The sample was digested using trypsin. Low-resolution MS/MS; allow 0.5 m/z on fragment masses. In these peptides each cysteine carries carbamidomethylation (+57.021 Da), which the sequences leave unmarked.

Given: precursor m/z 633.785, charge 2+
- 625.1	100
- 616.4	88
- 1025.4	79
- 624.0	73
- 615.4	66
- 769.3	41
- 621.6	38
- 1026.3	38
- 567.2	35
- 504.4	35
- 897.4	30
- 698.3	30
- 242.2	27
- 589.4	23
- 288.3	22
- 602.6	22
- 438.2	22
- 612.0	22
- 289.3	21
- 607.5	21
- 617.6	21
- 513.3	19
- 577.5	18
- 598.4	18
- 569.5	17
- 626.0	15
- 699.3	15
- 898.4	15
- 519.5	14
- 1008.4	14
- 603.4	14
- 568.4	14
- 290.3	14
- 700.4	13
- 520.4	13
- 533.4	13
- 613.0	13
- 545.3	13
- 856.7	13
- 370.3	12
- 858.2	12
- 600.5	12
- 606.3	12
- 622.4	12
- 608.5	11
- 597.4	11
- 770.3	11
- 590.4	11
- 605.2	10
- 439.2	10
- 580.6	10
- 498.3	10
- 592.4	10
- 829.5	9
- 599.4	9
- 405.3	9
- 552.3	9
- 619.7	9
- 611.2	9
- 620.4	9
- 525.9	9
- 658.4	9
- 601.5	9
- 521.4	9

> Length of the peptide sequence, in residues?
10 amino acid residues.

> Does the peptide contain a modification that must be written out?
Negative.

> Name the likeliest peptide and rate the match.
LQQQAMECMK - 99%

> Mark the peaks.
[(438.2, "y3+"), (567.2, "y4+"), (698.3, "y5+"), (769.3, "y6+"), (897.4, "y7+"), (1025.4, "y8+"), (513.3, "y8++"), (242.2, "b2+"), (370.3, "b3+"), (498.3, "b4+"), (569.5, "b5+"), (829.5, "b7+"), (1008.4, "y8-NH3+"), (552.3, "b5-NH3+"), (625.1, "prec-H2O++"), (568.4, "y4+ M+1"), (699.3, "y5+ M+1"), (770.3, "y6+ M+1"), (898.4, "y7+ M+1"), (1026.3, "y8+ M+1")]

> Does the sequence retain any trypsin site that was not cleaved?
Count: 0.

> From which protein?
isoleucine--tRNA ligase (A0A8W8I061), residues 470 to 479 (not unique: other genes encoding it, 3).

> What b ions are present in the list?
b2, b3, b4, b5 and b7.